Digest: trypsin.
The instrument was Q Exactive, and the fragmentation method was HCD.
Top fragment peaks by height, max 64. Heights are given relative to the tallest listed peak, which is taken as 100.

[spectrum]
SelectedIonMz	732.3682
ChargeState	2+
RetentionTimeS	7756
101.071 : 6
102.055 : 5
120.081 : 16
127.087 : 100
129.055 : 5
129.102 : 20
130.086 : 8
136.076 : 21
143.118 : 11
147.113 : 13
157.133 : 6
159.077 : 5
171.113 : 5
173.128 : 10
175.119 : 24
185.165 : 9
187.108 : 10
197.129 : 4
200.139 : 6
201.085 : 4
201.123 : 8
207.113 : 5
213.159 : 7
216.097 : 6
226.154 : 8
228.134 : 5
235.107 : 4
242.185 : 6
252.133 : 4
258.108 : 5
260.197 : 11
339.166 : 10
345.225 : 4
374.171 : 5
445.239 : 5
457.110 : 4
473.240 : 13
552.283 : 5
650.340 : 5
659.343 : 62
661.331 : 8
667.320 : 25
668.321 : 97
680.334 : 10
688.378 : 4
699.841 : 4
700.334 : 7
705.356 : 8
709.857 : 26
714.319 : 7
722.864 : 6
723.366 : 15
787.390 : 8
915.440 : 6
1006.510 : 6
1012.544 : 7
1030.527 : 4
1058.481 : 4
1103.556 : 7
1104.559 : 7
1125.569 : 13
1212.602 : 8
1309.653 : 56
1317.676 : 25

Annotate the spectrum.
y1 = 175.119 | y8 = 915.440 | y10 = 1125.569 | y11 = 1212.602 | y12 = 1309.653 | b2 = 252.133 | b3 = 339.166 | b7 = 723.366 | y5-NH3 = 667.320 | b7-H2O = 705.356 | a1 = 127.087 | internal-SGA = 216.097 | immonium Q = 101.071 | immonium F = 120.081 | immonium Y = 136.076

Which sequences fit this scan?
[Carbamidomethyl]-PPSPLSSGAFYQR (prob. 0.85); none of these (prob. 0.15)